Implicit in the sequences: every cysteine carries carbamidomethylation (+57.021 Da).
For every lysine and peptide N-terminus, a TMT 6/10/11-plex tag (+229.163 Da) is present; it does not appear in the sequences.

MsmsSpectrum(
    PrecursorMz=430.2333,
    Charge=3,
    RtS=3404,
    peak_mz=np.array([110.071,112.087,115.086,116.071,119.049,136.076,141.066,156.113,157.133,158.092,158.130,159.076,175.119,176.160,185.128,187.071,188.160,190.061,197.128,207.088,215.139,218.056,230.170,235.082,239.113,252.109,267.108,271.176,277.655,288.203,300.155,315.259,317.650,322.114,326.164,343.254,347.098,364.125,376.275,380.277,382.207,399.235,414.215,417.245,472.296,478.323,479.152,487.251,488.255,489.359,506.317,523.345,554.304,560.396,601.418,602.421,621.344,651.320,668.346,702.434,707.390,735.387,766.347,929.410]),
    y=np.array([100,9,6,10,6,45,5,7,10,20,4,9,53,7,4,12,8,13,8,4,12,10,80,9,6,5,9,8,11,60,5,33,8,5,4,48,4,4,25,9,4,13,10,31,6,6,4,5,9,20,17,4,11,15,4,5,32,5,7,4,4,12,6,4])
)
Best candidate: LYN[+0.9840]NHEIR
Chance of being right: 99%
Other possibilities: n/a
Modifications: deamidation on N3
Molecular formula: C54[13C]4H90N15[15N]O17
Calculated monoisotopic mass: 1287.6774 Da
Bond coverage: 7 of 7
Taxon: Homo sapiens
Order taken from the database: none
Fragment matches: 110.071 imm H, 112.087 imm R-NH3, 136.076 imm Y, 158.092 y1-NH3, 175.119 y1, 230.170 intact tag, 239.113 int(HE-CO), 252.109 int(NH), 267.108 int(HE), 271.176 y2-NH3, 277.655 y4^2, 288.203 y2, 315.259 a1, 326.164 y5-NH3^2, 343.254 b1, 399.235 y3-H2O, 417.245 y3, 478.323 a2, 506.317 b2, 554.304 y4, 621.344 b3, 651.320 y5-NH3, 668.346 y5, 707.390 a4, 735.387 b4, 766.347 y6-NH3, 929.410 y7-NH3

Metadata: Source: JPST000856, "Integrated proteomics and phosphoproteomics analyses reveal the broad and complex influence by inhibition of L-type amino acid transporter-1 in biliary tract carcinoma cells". Taxon: Homo sapiens. Sample conditions: strain: KKU-100; material: biliary tract cancer cells; extract: whole proteome. The peptides come from proteins digested with trypsin. Instrument: Q Exactive.